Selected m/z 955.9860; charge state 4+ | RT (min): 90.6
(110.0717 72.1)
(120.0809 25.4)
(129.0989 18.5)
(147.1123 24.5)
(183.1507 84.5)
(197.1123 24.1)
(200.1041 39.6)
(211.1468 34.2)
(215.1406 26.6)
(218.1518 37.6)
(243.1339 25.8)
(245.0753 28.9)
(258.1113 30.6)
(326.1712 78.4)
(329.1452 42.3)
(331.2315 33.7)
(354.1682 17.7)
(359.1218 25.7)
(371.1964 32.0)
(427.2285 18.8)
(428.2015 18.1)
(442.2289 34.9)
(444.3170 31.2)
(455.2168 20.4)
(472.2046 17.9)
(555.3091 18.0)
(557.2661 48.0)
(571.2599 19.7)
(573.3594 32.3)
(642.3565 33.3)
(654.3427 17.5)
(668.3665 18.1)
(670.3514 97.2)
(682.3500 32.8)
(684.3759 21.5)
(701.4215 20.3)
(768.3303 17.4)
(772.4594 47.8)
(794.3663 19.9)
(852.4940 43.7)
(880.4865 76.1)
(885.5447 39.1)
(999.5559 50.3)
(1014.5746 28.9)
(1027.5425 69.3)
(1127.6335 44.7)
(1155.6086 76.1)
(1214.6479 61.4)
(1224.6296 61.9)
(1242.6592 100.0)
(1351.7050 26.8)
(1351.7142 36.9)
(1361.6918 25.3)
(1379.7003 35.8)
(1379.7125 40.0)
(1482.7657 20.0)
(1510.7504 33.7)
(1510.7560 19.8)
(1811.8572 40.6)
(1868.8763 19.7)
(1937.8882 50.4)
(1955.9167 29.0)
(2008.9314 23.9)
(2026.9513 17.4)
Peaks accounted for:
m/z 110.07: immonium H
m/z 120.08: immonium F
m/z 147.11: y1
m/z 200.10: int. AQ
m/z 215.14: int. EL-28
m/z 218.15: y2
m/z 243.13: int. EL
m/z 245.08: int. DE
m/z 326.17: int. PID
m/z 329.15: int. AQE
m/z 331.23: y3
m/z 359.12: int. DEN
m/z 371.20: b3
m/z 442.23: int. EIAQ
m/z 444.32: y4
m/z 455.22: int. PIDE
m/z 472.20: int. IDEN
m/z 557.27: b5
m/z 573.36: y5
m/z 642.36: a6
m/z 670.35: b6
m/z 701.42: y6
m/z 772.46: y7
m/z 852.49: a8
m/z 880.49: b8
m/z 885.54: y8
m/z 999.56: a9
m/z 1014.57: y9
m/z 1027.54: b9
m/z 1155.61: b10
m/z 1214.65: a11
m/z 1224.63: b11-18
m/z 1242.66: b11
m/z 1351.71: a12
m/z 1361.69: b12-18
m/z 1379.71: b12
m/z 1510.75: b13
m/z 1811.86: b15
m/z 1868.88: b16
m/z 1937.89: b17-18
m/z 1955.92: b17
m/z 2008.93: b18-18
m/z 2026.95: b18
First choice: VDRGELPLFQSHMWDGSAVPIDENLEIAQELLAK [very high]
Mods: none; Formula: C170H266N44O54S; Bonds covered: 22 of 33; Neutral mass: 3819.915 Da; Order not shown by the fragments: V1-R3, G4-E5, P7-L8, W14-D15, V19-L25

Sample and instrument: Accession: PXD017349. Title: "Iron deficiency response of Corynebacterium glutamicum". This sample is of Corynebacterium glutamicum ATCC 13032 origin. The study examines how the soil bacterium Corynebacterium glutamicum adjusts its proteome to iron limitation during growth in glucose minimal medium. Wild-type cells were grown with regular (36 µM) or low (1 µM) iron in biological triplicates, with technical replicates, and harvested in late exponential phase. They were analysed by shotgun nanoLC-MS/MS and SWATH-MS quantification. The sample: strain: ATCC 13032; genotype: wild type; material: cells; medium: glucose minimal medium; time: late exponential phase; treatment: regular iron; dose: 36 µM iron. Digestion enzyme: trypsin. Measured on TripleTOF 6600.